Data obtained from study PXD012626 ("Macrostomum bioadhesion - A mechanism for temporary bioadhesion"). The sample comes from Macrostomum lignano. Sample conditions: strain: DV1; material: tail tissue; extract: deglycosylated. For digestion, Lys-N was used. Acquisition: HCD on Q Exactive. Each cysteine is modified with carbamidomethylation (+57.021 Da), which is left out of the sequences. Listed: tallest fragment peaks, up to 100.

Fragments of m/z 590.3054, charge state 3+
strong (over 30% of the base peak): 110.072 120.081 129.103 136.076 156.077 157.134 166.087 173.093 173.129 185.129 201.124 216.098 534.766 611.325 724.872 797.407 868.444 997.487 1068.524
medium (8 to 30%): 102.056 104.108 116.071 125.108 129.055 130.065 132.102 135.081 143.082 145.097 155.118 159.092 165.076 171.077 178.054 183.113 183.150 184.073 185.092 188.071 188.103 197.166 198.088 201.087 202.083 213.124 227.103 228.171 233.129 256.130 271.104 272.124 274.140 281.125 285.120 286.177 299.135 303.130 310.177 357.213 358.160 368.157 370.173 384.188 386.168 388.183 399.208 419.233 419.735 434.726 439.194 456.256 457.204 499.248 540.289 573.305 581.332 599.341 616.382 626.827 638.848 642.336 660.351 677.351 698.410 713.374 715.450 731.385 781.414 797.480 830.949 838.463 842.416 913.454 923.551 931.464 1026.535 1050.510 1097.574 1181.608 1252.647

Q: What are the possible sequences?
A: LSNTTAIAEAWARLDH - 99%

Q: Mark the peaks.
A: 156.077 y(1); 271.104 y(2); 384.188 y(3); 540.289 y(4); 611.325 y(5); 797.407 y(6); 399.208 y(6)++; 868.444 y(7); 434.726 y(7)++; 997.487 y(8); 499.248 y(8)++; 1068.524 y(9); 534.766 y(9)++; 1181.608 y(10); 1252.647 y(11); 626.827 y(11)++; 677.351 y(12)++; 201.124 b(2); 1050.510 y(9)-H2O; 183.113 b(2)-H2O; 173.129 a(2); 256.130 int TTA-H2O; 272.124 int AEA; 274.140 int TTA; 285.120 int SNT-H2O; 286.177 int TAI; 303.130 int SNT; 357.213 int TAIA; 388.183 int NTTA; 456.256 int ARLD; 102.056 immonium E; 110.072 immonium H; 159.092 immonium W

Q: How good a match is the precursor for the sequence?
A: A theoretical m/z of 590.3041 puts the error at +2.2 ppm.

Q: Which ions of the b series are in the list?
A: b2.